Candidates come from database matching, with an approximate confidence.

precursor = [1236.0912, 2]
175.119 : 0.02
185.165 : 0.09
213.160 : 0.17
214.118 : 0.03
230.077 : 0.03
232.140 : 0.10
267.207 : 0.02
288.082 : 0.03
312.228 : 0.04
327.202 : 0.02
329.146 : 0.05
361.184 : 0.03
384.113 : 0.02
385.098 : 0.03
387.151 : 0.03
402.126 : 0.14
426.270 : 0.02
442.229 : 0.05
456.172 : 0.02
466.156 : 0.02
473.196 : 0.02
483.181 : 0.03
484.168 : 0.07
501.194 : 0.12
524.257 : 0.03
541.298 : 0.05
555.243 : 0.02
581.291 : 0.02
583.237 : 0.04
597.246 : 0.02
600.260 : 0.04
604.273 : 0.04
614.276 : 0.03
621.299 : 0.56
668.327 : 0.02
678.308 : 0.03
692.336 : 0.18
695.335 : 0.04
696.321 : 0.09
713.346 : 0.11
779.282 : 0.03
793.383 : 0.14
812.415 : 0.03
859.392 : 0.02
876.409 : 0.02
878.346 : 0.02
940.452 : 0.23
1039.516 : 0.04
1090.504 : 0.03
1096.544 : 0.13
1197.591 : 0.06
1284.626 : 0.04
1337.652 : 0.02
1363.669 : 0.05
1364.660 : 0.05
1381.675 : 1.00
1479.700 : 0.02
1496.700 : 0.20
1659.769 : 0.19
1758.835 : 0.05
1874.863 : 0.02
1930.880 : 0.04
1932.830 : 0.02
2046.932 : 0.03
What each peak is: 1381.675 = y_13, 621.299 = y_5, 940.452 = y_8, 1496.700 = y_14, 1659.769 = y_15, 692.336 = y_6, 213.160 = b_2, 402.126 = int(NDGD), 793.383 = y_7, 1096.544 = y_10, 713.346 = b_7, 232.140 = y_2, 185.165 = a_2, 696.321 = b_7-17, 1197.591 = y_11, 329.146 = int(VND), 1758.835 = y_16, 541.298 = b_5, 442.229 = int(LVND), 1363.669 = y_13-18, 695.335 = b_7-18, 1930.880 = y_18, 312.228 = b_3, 1284.626 = y_12, 604.273 = y_5-17, 1039.516 = y_9, 230.077 = int(ND), 214.118 = int(VN), 812.415 = b_8, 361.184 = y_3, 1090.504 = b_10, 387.151 = int(DGDV), 288.082 = int(DGD), 581.291 = b_6-17, 426.270 = b_4, 327.202 = int(LVN), 175.119 = y_1
Best match: VLVNDGDVYDPSTGVFTAPYEGR (confident, 99%)
Mods: none
Theoretical neutral mass: 2470.1652 Da
Intensity explained: 83%
Backbone bonds with an ion: 19 of 22
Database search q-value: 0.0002
Protein match: EMILIN-2 (EMILIN2, A0A0B8RTQ8)
Location: 876-898
Species: Sus scrofa

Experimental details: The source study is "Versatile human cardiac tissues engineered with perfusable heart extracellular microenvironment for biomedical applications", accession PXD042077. Species sampled: Sus scrofa domesticus. Recorded for this sample: material: decellularized heart extracellular matrix hydrogel. Digestion protease: trypsin. Mass spectrometer Q Exactive HF, fragmentation HCD.